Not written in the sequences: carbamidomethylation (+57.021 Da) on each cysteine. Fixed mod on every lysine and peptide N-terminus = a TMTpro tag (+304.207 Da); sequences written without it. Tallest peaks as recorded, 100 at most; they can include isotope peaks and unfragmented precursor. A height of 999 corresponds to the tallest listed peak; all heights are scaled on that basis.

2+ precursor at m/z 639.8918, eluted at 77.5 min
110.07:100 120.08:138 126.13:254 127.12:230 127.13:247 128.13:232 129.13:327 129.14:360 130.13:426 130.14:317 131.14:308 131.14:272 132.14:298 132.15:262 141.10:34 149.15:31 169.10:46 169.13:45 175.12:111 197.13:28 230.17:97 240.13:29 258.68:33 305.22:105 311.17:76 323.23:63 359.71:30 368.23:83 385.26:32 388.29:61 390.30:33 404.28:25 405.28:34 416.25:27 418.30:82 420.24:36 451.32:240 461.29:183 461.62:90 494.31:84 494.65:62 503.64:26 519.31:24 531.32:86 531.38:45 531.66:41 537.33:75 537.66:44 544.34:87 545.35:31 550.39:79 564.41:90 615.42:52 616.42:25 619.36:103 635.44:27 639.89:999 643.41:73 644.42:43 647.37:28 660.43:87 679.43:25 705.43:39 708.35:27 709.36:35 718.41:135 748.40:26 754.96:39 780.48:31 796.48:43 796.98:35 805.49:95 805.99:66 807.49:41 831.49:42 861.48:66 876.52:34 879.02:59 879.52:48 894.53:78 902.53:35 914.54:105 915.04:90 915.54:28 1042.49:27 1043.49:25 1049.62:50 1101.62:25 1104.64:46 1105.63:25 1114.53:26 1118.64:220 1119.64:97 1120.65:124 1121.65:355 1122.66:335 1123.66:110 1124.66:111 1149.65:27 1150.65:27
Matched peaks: 175.12 is y1 +R | 385.26 is y3 +PL | 619.36 is y5 +FS | 748.40 is y6 +E | 861.48 is y7 +I | 418.30 is b1 +L | 531.38 is b2 +I | 660.43 is b3 +E | 807.49 is b4 +F | 894.53 is b5 +S | 368.23 is y3-NH3 | 876.52 is b5-H2O | 390.30 is a1 | 639.89 is prec 2+ | 120.08 is imm(F) | 305.22 is whole tag | 126.13 is tag reporter | 127.12 is tag reporter | 127.13 is tag reporter | 128.13 is tag reporter | 129.13 is tag reporter | 129.14 is tag reporter | 130.13 is tag reporter | 130.14 is tag reporter | 131.14 is tag reporter | 131.14 is tag reporter | 132.14 is tag reporter | 132.15 is tag reporter
Peptide matches: {"LIEFSPLR": "firm, 99%"}
Modified residues: only the fixed ones
Monoisotopic mass: 1277.7668 Da
Precursor mass error: +1.7 ppm
Share of listed intensity explained: 53%
Bond coverage: 6 of 7
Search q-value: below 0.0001
Protein match: N-acetylgalactosamine kinase (Galk2, Q68FH4)
Neutral mass: 1277.769 Da

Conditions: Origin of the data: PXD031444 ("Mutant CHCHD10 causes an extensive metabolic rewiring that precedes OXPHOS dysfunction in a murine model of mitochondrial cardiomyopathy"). Sample origin: Mus musculus. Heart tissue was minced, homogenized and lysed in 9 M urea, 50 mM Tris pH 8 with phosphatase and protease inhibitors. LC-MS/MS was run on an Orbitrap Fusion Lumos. Sample details: material: heart. Peptides were produced with trypsin as the protease. The mass spectrometer used was Orbitrap Fusion Lumos, with HCD as the fragmentation method.